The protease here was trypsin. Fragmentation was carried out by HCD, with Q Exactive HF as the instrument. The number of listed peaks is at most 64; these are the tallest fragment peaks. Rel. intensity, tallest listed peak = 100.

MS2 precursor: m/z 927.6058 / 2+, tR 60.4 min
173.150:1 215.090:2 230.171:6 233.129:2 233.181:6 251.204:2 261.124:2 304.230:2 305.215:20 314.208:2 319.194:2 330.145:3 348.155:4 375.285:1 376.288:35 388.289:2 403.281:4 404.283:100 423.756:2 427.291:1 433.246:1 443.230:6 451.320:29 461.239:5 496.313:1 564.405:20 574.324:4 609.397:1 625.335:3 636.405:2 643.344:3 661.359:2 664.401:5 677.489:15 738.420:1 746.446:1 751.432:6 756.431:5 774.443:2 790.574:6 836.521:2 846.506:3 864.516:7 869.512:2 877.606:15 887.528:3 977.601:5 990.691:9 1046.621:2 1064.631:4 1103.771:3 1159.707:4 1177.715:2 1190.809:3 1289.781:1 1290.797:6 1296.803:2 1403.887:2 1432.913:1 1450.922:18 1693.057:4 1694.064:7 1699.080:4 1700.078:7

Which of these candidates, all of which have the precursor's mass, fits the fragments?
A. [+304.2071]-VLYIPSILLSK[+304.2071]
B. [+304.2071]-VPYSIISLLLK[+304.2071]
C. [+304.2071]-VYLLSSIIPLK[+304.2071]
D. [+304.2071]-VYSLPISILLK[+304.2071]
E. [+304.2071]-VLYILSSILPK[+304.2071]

Option B.

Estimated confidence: 99%
Marked peaks:
internal PY-28	233.13
internal PY	261.12
tag ion	305.22
internal SII	314.21
internal PYS-18	330.15
internal PYS	348.16
a1	376.29
b1	404.28
internal IISL	427.29
y1	451.32
internal PYSI	461.24
y2	564.41
internal PYSII	574.32
a3	636.41
internal PYSIIS	661.36
b3	664.40
y3	677.49
b4	751.43
y4	790.57
a5	836.52
b5-18	846.51
b5	864.52
y5	877.61
b6	977.60
y6	990.69
b7-18	1046.62
b7	1064.63
y7	1103.77
b8-18	1159.71
b8	1177.72
y8	1190.81
b9	1290.80
b10	1403.89
y10-18	1432.91
y10	1450.92